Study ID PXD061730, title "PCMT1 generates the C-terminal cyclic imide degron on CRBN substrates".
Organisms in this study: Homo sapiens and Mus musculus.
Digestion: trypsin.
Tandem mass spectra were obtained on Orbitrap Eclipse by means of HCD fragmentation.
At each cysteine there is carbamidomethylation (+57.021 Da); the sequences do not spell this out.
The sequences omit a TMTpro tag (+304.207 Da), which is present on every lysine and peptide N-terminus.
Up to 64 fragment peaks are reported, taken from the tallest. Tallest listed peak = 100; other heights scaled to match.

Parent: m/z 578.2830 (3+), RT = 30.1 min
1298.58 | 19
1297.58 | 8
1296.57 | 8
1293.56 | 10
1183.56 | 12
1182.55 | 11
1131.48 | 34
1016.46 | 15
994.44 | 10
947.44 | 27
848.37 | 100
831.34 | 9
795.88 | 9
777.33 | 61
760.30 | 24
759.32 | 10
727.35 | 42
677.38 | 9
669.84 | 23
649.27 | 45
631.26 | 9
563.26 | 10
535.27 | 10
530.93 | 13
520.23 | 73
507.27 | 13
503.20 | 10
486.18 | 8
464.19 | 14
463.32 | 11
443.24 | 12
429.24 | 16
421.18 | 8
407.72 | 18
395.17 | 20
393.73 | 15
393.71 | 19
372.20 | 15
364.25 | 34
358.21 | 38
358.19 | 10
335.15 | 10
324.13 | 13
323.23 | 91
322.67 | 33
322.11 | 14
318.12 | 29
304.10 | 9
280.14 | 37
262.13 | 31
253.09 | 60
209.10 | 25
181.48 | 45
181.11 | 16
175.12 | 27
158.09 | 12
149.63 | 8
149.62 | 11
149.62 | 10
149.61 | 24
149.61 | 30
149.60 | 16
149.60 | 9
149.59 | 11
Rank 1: AAHDSVAQEGQCR
Confidence: high
Elemental formula: C63[13C]7H114N22[15N]2O25S
Error: -0.7 ppm
Intensity explained: 38%
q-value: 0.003
Neutral mass: 1731.827 Da
Peaks accounted for:
175.12  y1
335.15  y2
520.23  y4
649.27  y5
777.33  y6
848.37  y7
947.44  y8
393.71  b5^2
443.24  b6^2
158.09  y1-17
318.12  y2-17
503.20  y4-17
631.26  y5-18
759.32  y6-18
760.30  y6-17
831.34  y7-17
1016.46  y9-18
1131.48  y10-18
324.13  internal AHD